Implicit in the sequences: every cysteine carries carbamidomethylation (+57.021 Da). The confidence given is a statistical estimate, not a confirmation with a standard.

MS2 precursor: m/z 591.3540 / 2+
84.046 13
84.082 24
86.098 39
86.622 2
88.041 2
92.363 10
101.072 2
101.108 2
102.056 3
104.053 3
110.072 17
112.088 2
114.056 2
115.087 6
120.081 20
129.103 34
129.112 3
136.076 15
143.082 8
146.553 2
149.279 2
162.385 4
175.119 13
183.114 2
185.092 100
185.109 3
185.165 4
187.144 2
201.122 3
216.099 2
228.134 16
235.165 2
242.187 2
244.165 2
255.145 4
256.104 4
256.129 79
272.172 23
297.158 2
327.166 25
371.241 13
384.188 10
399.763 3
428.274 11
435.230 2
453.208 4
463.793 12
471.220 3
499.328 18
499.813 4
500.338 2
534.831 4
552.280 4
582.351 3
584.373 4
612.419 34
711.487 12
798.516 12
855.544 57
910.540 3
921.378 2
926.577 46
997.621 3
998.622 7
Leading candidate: (ac)-AAAAGSVIKVPR (firm)
Modified residues: acetylation on the N-terminus
Mass error: +0.5 ppm
Protein match: Ubiquitin-conjugating enzyme E2 variant 1 (LOC100136508, A8QKW3)
Location: 2-13
Organism: Salmo salar
Identified fragments:
175.12	y1
272.17	y2
371.24	y3
612.42	y5
711.49	y6
798.52	y7
399.76	y7²⁺
855.54	y8
428.27	y8²⁺
926.58	y9
463.79	y9²⁺
997.62	y10
534.83	y11²⁺
114.06	b1
185.09	b2
256.13	b3
327.17	b4
384.19	b5
471.22	b6
910.54	b10
255.15	y2-NH3
453.21	b6-H2O
552.28	b7-H2O
228.13	a3
582.35	p-H2O²⁺
115.09	internal AA-CO
143.08	internal AA
216.10	internal AGS
242.19	internal IK
84.08	Imm-K-NH3
86.10	Imm-L/I
101.11	Imm-K
112.09	Imm-R-NH3
129.11	Imm-R

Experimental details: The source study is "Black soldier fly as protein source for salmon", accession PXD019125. Sampled organism(s): Salmo salar. Conditions of this sample: material: skin mucus; time: 7 weeks of feeding. Proteins were cut into peptides with trypsin. The measurements used Q Exactive as the mass spectrometer and HCD for fragmentation.